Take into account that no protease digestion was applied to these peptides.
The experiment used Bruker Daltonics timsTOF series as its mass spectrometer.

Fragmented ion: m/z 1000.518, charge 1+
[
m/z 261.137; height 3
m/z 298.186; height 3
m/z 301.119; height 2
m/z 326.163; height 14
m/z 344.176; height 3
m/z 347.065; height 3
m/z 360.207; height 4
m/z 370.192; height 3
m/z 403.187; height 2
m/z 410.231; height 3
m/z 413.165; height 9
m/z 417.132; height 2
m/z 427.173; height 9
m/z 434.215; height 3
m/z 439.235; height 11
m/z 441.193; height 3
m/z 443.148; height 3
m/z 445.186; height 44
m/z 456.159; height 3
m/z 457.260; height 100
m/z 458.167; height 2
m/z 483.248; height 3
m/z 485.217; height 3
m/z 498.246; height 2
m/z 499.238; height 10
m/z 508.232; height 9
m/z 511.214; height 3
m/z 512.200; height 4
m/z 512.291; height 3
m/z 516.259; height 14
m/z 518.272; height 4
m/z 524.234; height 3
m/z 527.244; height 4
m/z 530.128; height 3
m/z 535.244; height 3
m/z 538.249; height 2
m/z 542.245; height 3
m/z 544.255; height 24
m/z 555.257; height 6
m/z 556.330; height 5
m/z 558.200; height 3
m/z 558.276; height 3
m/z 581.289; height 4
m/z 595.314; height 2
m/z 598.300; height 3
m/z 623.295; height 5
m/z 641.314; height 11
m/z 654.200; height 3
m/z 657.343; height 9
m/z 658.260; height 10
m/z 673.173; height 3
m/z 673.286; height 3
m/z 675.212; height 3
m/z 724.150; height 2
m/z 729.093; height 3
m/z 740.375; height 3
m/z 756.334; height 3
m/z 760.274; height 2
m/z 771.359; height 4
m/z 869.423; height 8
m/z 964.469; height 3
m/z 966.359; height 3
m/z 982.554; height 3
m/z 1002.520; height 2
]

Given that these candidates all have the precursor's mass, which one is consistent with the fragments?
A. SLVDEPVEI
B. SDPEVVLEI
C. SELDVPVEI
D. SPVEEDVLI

Best fit: C
Matched fragment ions of the b and y series: 7 for A, 3 for B, 9 for C and 3 for D.

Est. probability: 0.99
Identified fragments:
261.137  y2
360.207  y3
457.260  y4
556.330  y5
445.186  b4
544.255  b5
641.314  b6
740.375  b7
869.423  b8
427.173  b4-H2O
623.295  b6-H2O
516.259  a5
326.163  PVE internal